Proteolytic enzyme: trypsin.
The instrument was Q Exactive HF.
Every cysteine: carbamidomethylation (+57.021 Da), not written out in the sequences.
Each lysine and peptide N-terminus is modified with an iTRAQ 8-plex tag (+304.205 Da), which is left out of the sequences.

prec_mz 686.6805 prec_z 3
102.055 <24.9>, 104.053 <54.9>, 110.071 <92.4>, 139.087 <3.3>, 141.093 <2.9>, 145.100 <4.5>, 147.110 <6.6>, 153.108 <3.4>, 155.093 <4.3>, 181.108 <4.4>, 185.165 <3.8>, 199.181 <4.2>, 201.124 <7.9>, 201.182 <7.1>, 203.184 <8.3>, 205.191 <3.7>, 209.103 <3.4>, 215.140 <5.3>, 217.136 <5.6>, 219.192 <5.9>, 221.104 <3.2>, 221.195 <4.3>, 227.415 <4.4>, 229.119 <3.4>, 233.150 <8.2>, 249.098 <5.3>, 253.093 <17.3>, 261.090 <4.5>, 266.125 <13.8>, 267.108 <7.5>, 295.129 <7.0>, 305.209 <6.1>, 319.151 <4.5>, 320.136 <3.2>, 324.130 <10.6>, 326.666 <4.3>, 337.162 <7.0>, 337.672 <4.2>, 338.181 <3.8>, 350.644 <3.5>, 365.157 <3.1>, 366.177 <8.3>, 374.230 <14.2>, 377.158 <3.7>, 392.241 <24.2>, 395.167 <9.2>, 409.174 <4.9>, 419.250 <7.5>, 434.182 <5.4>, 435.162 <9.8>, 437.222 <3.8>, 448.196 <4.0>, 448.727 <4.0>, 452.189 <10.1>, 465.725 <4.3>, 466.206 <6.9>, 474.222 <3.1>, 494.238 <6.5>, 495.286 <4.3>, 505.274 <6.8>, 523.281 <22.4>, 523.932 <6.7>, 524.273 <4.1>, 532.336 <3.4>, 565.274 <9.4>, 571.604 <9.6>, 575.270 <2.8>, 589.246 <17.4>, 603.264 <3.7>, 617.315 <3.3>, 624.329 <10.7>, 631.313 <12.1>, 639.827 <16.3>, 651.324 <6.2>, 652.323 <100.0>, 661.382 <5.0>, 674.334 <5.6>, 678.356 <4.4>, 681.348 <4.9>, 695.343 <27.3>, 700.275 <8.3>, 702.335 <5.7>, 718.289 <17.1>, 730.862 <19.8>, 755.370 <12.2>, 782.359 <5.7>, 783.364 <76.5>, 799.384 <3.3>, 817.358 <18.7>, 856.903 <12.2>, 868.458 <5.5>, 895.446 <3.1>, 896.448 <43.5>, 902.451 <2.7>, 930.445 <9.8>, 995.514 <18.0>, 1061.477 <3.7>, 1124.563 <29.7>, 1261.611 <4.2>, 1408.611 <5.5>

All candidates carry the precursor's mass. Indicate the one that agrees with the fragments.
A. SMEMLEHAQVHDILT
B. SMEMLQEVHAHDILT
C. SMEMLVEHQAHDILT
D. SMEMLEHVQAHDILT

Option C. b and y ions matched in the spectrum: 9 for A, 10 for B, 14 for C and 12 for D.

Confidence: 99%
Fragment assignments: b(3) 652.32, immonium H 110.07, b(4) 783.36, immonium M 104.05, b(5) 896.45, b(7) 1124.56, b(9)^2 695.34, y(1)-H2O 102.06, b(1) 392.24, b(2) 523.28, b(10)^2 730.86, b(6) 995.51, HD internal 253.09, HQ internal 266.13, b(12)^2 856.90, a(4) 755.37, b(8)^2 631.31, a(3) 624.33, AHD internal 324.13, QAHD internal 452.19, EHQ internal 395.17, VEH internal 366.18, y(2) 233.15, VE-CO internal 201.12, EH internal 267.11, HQA internal 337.16, b(2)-H2O 505.27, cleaved tag 305.21, a(5) 868.46, EH-H2O internal 249.10, y(2)-H2O 215.14, ME internal 261.09, AH-CO internal 181.11, a(2) 495.29, b(8) 1261.61, AH internal 209.10, VE internal 229.12, b(11)^2 799.38, HQAH internal 474.22